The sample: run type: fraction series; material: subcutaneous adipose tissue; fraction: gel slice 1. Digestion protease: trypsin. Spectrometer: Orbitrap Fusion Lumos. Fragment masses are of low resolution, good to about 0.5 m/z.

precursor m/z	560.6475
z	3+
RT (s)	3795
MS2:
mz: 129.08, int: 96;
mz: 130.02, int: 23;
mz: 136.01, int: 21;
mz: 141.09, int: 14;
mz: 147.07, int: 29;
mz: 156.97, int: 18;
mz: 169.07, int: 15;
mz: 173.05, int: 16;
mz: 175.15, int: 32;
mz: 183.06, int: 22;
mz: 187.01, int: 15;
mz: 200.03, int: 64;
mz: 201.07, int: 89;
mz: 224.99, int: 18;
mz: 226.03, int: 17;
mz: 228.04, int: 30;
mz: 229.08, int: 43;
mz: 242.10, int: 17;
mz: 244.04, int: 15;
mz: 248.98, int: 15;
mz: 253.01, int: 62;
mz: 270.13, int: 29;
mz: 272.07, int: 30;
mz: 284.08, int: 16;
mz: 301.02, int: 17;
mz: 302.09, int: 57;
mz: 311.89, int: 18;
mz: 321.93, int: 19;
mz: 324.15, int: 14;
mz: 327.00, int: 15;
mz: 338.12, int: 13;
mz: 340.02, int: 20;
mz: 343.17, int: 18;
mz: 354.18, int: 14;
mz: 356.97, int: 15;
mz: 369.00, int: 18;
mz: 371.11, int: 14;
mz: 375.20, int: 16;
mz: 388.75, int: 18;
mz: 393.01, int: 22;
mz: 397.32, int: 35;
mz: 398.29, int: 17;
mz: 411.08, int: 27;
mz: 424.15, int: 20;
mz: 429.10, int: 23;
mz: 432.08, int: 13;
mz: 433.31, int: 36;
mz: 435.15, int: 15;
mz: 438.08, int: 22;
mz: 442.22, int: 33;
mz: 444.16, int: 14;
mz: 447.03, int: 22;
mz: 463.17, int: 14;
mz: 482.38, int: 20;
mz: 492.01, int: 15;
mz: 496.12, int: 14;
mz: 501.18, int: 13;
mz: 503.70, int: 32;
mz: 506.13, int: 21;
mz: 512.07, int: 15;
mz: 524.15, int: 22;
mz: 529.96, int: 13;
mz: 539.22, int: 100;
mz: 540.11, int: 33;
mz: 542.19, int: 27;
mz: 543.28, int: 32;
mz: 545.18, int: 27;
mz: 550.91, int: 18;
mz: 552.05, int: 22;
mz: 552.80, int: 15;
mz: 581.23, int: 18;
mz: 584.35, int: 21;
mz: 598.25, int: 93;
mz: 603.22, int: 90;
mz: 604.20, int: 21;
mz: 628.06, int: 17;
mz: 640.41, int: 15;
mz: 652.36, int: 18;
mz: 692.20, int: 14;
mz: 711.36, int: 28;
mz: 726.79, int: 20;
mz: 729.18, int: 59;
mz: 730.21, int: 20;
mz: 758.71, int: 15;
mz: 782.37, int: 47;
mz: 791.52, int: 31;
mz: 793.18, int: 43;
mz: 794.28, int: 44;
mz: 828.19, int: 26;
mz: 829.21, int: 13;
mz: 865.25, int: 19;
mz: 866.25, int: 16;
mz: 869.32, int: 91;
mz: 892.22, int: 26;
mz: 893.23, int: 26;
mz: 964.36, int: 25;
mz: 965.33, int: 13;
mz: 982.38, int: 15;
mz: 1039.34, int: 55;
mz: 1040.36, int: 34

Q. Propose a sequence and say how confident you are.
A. VGKVEHGSVALPAIM(+15.99)R (0.99)

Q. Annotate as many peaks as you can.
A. [(129.08, "a2"), (156.97, "b2"), (175.15, "y1"), (302.09, "y5^2"), (321.93, "y2"), (435.15, "y3"), (506.13, "y4"), (539.22, "b11^2"), (584.35, "y11^2"), (603.22, "y5"), (604.20, "y5 13C"), (794.28, "b8"), (964.36, "b10"), (965.33, "b10 13C")]